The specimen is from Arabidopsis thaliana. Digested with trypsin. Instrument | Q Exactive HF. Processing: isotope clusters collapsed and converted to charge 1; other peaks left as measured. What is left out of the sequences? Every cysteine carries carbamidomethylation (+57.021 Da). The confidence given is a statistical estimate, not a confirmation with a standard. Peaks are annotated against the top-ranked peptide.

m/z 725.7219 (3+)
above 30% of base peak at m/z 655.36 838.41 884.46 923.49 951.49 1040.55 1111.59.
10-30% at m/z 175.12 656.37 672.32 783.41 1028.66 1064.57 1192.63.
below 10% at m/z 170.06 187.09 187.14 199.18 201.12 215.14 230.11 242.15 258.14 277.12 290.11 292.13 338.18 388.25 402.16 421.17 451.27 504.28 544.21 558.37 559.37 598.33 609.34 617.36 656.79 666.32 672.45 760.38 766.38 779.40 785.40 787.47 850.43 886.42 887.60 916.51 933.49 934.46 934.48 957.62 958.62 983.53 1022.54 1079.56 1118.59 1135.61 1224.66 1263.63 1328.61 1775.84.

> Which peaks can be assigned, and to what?
175.12 y1, 338.18 y2, 451.27 y3, 598.33 y4, 655.36 y5, 783.41 y6, 884.46 y7, 983.53 y8, 1040.55 y9, 1111.59 y10, 609.34 b6, 838.41 b8, 951.49 b9, 1064.57 b10, 1135.61 b11, 1192.63 b12, 766.38 y6-NH3, 1022.54 y9-H2O, 933.49 b9-H2O, 934.46 b9-NH3, 1118.59 b11-NH3, 923.49 a9, 201.12 internal-LS, 230.11 internal-TQ, 242.15 internal-IAG, 258.14 internal-GVT

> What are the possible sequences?
TALSHVDNLIAGVTQGFLYR, probability 99%

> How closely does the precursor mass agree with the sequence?
The m/z calculates to 725.7234, so the error is -2.1 ppm.

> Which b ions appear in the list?
b6, b8, b9, b10, b11 and b12.

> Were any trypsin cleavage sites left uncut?
No missed cleavages.

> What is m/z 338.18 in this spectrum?
Assignment for m/z 338.18: y2, i.e. the last 2 residues (YR), charge 1+.